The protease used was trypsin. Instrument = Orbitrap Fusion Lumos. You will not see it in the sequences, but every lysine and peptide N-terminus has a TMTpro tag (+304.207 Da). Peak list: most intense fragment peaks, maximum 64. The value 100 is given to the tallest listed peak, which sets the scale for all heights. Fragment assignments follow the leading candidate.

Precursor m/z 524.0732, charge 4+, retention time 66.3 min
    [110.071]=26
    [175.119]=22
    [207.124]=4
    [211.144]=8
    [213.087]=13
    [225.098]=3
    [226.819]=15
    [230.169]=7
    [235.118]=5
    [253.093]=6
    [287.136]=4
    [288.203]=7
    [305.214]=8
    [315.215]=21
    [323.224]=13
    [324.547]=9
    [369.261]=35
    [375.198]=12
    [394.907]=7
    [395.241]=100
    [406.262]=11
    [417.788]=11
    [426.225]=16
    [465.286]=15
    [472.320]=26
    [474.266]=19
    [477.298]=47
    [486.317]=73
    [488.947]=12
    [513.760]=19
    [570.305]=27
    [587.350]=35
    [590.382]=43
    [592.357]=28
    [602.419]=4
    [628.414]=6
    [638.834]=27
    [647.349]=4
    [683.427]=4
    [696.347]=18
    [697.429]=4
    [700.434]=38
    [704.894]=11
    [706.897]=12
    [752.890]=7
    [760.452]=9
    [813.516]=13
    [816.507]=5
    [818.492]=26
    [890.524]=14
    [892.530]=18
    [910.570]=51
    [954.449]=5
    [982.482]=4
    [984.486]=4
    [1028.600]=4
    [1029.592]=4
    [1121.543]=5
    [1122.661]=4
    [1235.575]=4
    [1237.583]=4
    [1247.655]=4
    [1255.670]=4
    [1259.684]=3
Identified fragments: 175.12 y1 +R; 375.20 y3 +AE; 474.27 y4 +V; 587.35 y5 +L; 700.43 y6 +L; 813.52 y7 +L; 910.57 y8 +P; 369.26 b1²⁺ +K; 417.79 b2²⁺ +P; 486.32 b3²⁺ +H; 324.55 b3³⁺; 592.36 b5²⁺ +PD; 395.24 b5³⁺; 697.43 b7²⁺ +PL; 465.29 b7³⁺; 287.14 y2-NH3; 207.12 internal PH-CO; 211.14 internal PL; 213.09 internal PD; 235.12 internal PH; 110.07 immonium H; 305.21 intact tag
ID: KPHPDPLLLVAER, almost certain, 99%
Modified residues: only the fixed ones | Formula: C84[13C]14H163N21[15N]4O24 | Calculated monoisotopic mass: 2092.2654 Da | Intensity explained: 52% | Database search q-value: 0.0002 | Precursor neutral mass: 2092.264 Da | Order not shown by the fragments: P4-D5, A11-E12